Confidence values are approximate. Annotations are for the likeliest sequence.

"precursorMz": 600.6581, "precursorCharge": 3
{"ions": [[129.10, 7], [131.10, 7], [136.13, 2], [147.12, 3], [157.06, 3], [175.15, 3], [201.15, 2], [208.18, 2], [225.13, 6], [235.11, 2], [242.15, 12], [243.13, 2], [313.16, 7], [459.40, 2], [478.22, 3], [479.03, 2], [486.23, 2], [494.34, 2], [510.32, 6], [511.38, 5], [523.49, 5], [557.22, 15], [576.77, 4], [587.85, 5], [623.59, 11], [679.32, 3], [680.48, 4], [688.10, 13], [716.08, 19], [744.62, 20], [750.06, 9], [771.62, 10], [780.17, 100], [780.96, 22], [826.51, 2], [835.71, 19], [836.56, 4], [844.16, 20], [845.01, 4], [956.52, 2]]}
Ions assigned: 129.10 y(1)-H2O, 147.12 y(1), 225.13 b(2)-NH3, 242.15 b(2), 313.16 b(3), 523.49 y(8)++, 557.22 y(14)-H2O+++, 587.85 y(9)++, 623.59 y(10)++, 688.10 y(11)++, 744.62 y(12)++, 780.17 y(13)++, 844.16 y(14)++
What it could be:
- IQALEAELREESQRK - 99%
Modified residues: none | Elemental formula: C75H130N24O27 | From protein: Kinesin-like protein KIF14 (Kif14, L0N7N1) | Precursor neutral mass: 1798.952 Da

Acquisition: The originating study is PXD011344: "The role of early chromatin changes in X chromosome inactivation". Sample species: Mus musculus. Recorded for this sample: strain: TX1072 female embryonic stem cell line or derived clone; material: embryonic stem cell nuclear extract; extract: anti-FLAG immunoprecipitation, on-bead digest. Protein digestion was performed with trypsin. Instrument: Orbitrap Fusion (fragmentation by HCD). Fragment m/z values are accurate only to about 0.5.